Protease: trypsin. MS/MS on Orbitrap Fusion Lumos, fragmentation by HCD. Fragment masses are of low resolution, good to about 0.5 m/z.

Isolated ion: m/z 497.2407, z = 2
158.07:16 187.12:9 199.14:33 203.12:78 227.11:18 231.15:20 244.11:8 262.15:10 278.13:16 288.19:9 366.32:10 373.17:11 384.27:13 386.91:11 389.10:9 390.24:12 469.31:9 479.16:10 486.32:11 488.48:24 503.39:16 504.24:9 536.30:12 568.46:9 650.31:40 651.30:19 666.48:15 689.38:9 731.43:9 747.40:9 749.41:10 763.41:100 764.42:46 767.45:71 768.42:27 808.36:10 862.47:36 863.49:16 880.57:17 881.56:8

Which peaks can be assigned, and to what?
203.12 (a2); 231.15 (b2); 278.13 (y2); 390.24 (y3-NH3); 488.48 (p-H2O²⁺); 536.30 (y4); 650.31 (y5); 651.30 (y5 isotope); 763.41 (y6); 764.42 (y6 isotope); 862.47 (y7); 863.49 (y7 isotope)

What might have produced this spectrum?
MVINEEMK
ID confidence: 99%

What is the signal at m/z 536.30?
Ion y4 is the peak at m/z 536.30: the last 4 residues (EEMK), charge 1+.

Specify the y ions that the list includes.
y2, y4, y5, y6 and y7.

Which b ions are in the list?
b2.

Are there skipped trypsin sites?
None were missed.